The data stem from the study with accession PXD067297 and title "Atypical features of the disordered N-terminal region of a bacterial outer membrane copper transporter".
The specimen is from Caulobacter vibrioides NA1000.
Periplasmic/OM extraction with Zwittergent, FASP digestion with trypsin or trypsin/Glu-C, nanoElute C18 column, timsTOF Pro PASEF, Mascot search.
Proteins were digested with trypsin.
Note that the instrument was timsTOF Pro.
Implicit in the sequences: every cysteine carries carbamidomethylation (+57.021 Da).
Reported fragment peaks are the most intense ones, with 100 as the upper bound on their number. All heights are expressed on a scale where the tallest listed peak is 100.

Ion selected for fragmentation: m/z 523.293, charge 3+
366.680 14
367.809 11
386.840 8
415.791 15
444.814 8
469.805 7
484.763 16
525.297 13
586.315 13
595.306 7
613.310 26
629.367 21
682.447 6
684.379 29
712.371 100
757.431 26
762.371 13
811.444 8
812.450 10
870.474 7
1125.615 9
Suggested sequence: RAQAGEVVGAGQVVAR (confidence 0.90)
Modified residues: none
Formula: C65H114N24O21
Backbone bonds with an ion: 4 of 15
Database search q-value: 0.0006
Species: Caulobacter vibrioides
Precursor neutral mass: 1566.857 Da
Order not shown by the fragments: R1-E6, G9-A10, G11-R16
Annotated peaks: 629.367 y6, 757.431 y8 +GA, 613.310 b6, 712.371 b7 +V, 811.444 b8 +V, 595.306 b6-H2O, 684.379 a7